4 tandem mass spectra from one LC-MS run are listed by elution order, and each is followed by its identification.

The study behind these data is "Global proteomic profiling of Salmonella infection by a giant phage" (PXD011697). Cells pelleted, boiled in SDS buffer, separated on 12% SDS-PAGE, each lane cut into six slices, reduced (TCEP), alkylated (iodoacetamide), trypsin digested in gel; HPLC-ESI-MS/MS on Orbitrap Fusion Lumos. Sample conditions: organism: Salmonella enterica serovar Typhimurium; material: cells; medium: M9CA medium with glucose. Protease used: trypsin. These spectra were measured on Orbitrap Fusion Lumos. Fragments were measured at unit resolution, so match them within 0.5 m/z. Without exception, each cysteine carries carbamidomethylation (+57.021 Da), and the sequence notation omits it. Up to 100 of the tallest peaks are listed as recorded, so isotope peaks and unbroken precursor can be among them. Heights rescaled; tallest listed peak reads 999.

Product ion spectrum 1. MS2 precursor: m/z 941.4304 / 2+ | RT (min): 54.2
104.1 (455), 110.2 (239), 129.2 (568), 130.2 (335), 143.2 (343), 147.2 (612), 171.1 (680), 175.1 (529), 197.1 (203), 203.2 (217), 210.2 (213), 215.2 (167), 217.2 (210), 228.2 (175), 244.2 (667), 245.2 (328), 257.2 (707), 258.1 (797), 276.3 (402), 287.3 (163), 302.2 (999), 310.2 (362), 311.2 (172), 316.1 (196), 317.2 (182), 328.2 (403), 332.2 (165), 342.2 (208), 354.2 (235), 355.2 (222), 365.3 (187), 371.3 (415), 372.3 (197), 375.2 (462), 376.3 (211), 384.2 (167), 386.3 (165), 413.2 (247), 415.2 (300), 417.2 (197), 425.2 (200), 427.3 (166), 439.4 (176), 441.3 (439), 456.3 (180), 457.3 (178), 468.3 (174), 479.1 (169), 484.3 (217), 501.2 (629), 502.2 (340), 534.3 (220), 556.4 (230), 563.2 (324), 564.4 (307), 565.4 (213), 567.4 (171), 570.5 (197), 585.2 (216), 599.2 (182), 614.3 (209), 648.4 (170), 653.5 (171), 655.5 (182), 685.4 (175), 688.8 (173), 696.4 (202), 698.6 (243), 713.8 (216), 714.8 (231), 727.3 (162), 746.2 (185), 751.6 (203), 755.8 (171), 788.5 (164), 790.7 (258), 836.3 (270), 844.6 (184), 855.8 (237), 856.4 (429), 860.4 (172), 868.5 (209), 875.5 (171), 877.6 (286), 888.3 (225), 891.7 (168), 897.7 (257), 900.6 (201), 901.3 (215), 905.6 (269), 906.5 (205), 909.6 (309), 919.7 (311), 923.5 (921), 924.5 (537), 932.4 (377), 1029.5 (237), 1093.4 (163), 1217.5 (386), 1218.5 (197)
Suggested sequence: VAMLSYSTGTSGAGSDVEK with a sodium ion in place of a proton (+21.982 Da); the site is not settled
Confidence: fairly high, 90%
Peaks accounted for: 104.1 -> M immonium | 129.2 -> y1-H2O | 143.2 -> a2 | 147.2 -> y1 | 171.1 -> b2 | 276.3 -> y2 | 302.2 -> b3 | 375.2 -> y3 | 415.2 -> b4 | 484.3 -> b5-H2O | 599.2 -> y5 | 727.3 -> y7 | 856.4 -> y17(2+) | 932.4 -> prec-H2O(2+) | 1029.5 -> y11 | 1217.5 -> y13 | 1218.5 -> y13 M+1

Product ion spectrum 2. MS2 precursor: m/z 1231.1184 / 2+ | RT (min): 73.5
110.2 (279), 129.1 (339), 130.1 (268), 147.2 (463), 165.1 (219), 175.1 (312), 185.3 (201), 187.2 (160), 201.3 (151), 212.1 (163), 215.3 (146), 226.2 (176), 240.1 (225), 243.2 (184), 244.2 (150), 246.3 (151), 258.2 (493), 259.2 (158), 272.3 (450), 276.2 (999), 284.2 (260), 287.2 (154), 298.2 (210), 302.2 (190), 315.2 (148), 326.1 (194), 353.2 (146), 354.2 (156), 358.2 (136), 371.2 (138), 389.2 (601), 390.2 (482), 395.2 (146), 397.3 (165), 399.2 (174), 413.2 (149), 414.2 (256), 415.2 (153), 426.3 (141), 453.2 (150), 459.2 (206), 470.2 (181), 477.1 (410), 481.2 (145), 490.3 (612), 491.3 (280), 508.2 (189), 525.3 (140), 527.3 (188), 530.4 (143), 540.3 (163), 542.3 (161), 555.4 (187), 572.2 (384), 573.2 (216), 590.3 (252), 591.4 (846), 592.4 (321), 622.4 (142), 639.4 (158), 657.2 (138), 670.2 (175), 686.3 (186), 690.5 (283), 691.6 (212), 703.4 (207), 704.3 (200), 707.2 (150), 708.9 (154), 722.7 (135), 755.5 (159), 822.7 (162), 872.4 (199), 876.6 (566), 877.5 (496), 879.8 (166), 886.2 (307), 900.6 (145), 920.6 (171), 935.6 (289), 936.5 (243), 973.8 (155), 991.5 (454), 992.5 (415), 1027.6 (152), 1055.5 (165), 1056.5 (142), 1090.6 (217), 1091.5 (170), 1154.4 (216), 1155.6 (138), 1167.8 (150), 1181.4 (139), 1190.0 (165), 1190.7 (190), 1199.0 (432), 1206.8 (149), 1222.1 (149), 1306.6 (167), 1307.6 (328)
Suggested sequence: M[Oxidation]QNSLLNTHVTTIDGEVTTLEK picked at isotope +1
Confidence: high, 99%
Peaks accounted for: 110.2 -> H immonium | 129.1 -> y1-H2O | 147.2 -> y1 | 258.2 -> b2-H2O | 276.2 -> y2 or b2 | 371.2 -> y3-H2O | 389.2 -> y3 | 459.2 -> b4-H2O | 477.1 -> b4 | 490.3 -> y4 | 572.2 -> b5-H2O | 590.3 -> b5 | 591.4 -> y5 | 592.4 -> y5 M+1 | 686.3 -> b6-NH3 | 690.5 -> y6 | 703.4 -> b6 | 876.6 -> y8 | 886.2 -> b16(2+) | 991.5 -> y9 | 1027.6 -> a9 | 1055.5 -> b9 | 1306.6 -> y12

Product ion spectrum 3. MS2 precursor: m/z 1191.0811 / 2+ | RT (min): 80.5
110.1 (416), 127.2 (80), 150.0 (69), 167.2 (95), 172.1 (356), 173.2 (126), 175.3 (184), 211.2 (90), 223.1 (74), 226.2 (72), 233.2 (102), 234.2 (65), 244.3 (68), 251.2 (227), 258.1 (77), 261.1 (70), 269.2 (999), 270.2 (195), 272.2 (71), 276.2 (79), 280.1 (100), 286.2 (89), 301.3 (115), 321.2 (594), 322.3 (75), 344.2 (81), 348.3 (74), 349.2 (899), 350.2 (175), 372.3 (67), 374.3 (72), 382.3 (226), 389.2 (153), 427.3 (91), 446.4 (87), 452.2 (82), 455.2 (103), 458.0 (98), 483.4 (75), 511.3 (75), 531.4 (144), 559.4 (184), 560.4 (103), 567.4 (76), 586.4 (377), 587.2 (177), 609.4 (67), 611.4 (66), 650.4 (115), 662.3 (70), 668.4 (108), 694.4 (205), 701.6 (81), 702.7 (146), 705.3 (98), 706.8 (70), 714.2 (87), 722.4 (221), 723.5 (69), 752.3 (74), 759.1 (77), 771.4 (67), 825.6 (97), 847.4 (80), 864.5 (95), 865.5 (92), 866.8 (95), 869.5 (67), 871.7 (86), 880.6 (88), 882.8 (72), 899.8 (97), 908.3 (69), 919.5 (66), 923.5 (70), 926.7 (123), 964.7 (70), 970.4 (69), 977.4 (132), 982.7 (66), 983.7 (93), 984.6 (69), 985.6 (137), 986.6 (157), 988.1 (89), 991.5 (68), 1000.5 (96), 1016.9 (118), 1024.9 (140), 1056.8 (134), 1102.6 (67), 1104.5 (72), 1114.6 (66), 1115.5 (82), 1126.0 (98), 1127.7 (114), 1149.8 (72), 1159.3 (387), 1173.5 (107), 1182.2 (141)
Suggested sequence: GPGHPLYM[Oxidation]TGPAAHIYDGFIHL picked at isotope +1
Confidence: fairly high, 95%
Peaks accounted for: 110.1 -> H immonium | 251.2 -> y2-H2O | 269.2 -> y2 | 321.2 -> a4 | 349.2 -> b4 | 350.2 -> b4 M+1 | 382.3 -> y3 | 446.4 -> b5 | 511.3 -> y4-H2O | 531.4 -> a6 | 559.4 -> b6 | 586.4 -> y5 | 587.2 -> y5 M+1 | 694.4 -> a7 | 722.4 -> b7 | 723.5 -> b7 M+1 | 864.5 -> y7 | 869.5 -> b8 | 970.4 -> b9 | 1114.6 -> y9

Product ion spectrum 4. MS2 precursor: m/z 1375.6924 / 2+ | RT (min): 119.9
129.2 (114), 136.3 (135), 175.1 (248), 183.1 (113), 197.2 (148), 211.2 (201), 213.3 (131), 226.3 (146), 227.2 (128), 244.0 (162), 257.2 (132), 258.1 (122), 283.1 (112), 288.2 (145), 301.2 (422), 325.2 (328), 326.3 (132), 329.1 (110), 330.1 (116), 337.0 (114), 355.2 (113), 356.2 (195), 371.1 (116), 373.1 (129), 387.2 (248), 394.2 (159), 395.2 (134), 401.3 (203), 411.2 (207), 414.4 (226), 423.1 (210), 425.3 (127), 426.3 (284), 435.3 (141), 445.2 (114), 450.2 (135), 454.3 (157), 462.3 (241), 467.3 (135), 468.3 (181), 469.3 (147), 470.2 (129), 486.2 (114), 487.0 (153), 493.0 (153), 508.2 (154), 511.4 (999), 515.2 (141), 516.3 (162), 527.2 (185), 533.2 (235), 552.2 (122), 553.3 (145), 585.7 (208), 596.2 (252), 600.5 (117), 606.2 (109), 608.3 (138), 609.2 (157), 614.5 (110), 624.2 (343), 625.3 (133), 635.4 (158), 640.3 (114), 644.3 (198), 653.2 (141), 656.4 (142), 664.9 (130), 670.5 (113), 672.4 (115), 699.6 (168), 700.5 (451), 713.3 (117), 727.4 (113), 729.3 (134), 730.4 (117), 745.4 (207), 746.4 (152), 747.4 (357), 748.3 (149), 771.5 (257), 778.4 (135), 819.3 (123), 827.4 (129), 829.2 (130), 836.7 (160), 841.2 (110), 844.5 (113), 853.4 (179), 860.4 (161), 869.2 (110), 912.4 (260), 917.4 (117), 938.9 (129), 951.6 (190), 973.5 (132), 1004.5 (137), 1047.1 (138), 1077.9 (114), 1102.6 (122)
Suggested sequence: [Delta:H(2)C(2)]-LANEGIFTQQELYDELLTLADEAK
Confidence: fairly high, 90%
Peaks accounted for: 129.2 -> y1-H2O | 136.3 -> Y immonium | 183.1 -> a2 | 211.2 -> b2 | 325.2 -> b3 | 426.3 -> a4 | 445.2 -> y4-NH3 | 454.3 -> b4 | 462.3 -> y4 | 511.4 -> b5 | 533.2 -> y5 | 624.2 -> b6 | 625.3 -> b6 M+1 | 747.4 -> y7 | 748.3 -> y7 M+1 | 771.5 -> b7 | 844.5 -> a8 | 973.5 -> y9 | 1102.6 -> y10